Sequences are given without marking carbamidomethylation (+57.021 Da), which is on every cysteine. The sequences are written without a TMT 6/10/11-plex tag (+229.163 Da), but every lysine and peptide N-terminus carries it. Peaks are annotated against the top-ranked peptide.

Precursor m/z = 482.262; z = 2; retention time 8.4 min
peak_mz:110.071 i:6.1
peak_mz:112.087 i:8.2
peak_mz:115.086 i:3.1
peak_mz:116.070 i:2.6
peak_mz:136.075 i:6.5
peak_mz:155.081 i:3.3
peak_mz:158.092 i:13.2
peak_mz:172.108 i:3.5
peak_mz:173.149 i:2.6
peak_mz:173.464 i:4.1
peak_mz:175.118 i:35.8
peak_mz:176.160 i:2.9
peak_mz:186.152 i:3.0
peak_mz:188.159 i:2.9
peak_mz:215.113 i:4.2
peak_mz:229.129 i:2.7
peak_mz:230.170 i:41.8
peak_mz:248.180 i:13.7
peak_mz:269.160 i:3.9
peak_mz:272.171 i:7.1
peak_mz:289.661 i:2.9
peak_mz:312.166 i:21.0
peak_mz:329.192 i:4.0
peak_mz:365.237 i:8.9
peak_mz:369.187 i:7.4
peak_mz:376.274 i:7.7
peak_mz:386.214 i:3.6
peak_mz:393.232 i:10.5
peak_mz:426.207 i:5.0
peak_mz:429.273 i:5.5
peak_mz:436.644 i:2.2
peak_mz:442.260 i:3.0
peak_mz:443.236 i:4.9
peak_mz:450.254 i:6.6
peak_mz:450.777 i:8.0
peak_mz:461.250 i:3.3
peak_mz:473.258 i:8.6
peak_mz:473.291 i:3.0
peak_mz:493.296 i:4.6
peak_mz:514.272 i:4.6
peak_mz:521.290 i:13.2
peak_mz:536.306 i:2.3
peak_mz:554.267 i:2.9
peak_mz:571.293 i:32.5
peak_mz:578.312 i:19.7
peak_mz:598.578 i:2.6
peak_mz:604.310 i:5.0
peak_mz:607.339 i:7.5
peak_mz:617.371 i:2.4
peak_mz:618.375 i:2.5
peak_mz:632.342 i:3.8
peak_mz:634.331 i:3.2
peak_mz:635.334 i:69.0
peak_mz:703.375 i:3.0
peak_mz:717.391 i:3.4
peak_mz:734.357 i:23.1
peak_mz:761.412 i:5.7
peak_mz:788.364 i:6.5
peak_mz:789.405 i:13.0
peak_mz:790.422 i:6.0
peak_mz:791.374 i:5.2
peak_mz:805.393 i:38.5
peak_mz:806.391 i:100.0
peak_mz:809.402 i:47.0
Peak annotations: imm(R-NH3) = 112.09; imm(Y) = 136.08; int. GP = 155.08; y1-NH3 = 158.09; y1 = 175.12; y2-NH3 = 215.11; cleaved tag = 230.17; y3-NH3 = 312.17; y3 = 329.19; a1 = 365.24; y4-NH3 = 369.19; y4 = 386.21; b1 = 393.23; y5-NH3 = 426.21; y5 = 443.24; b2 = 450.25; prec-H2O(2+) = 473.26; a3 = 493.30; y6 = 514.27; b3 = 521.29; y7-NH3 = 554.27; y7 = 571.29; b4 = 578.31; a5 = 607.34; b5 = 635.33; a7 = 761.41; b7 = 789.41
Interpretation: YGAGGPGR
Probability correct: 0.99
Competing matches: nothing close
Calculated monoisotopic mass: 962.5137 Da
Matched intensity: 51%
Backbone bonds with an ion: 6 of 7
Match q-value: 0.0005
Protein: Mso1 N-terminal domain-containing protein (CTHT_0061660, G0SFD5)
Protein positions: 71-78
Species: Chaetomium thermophilum
Order not fixed by the main ion series: P6-G7

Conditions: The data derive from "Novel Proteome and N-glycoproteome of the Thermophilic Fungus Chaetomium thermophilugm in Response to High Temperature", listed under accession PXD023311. Source species: Thermochaetoides thermophila. Conditions of this sample: strain: CGMCC 3.17990; material: mycelium; medium: CCM medium; time: 3 days growth; temperature: 30, 50 and 55 °C mixed in one TMT set; fraction: 11. Digested with trypsin. MS2 spectra: HCD, acquired on Q Exactive Plus.